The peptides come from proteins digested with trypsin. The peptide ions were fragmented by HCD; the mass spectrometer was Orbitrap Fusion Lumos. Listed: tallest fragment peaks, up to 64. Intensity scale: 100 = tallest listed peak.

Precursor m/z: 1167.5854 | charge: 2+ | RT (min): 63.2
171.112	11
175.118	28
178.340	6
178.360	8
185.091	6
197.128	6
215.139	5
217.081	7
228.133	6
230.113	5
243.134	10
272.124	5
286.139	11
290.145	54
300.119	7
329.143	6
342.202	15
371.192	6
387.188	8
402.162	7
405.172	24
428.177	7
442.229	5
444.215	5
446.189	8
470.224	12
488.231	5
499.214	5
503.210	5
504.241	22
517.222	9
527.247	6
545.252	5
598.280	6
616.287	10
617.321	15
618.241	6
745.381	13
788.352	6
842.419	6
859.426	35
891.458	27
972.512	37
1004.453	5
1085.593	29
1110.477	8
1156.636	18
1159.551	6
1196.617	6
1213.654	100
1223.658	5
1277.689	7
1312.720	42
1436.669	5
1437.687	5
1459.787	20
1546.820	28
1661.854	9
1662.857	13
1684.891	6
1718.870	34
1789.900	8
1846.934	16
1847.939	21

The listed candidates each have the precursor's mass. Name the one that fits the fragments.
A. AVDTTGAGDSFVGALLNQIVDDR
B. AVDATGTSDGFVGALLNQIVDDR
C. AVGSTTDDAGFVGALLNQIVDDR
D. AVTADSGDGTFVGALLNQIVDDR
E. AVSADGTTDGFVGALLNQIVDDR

A

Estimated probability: 99%
Annotated peaks: 175.118: y_1; 290.145: y_2; 405.172: y_3; 504.241: y_4; 617.321: y_5; 745.381: y_6; 859.426: y_7; 972.512: y_8; 1085.593: y_9; 1156.636: y_10; 1213.654: y_11; 1312.720: y_12; 1459.787: y_13; 1546.820: y_14; 1661.854: y_15; 1718.870: y_16; 1789.900: y_17; 1846.934: y_18; 171.112: b_2; 286.139: b_3; 387.188: b_4; 488.231: b_5; 545.252: b_6; 616.287: b_7; 788.352: b_9; 1196.617: y_11-NH3; 470.224: b_5-H2O; 527.247: b_6-H2O; 598.280: b_7-H2O; 217.081: DT internal; 228.133: LN internal; 230.113: TGA internal; 1662.857: y_15 iso1; 1847.939: y_18 iso1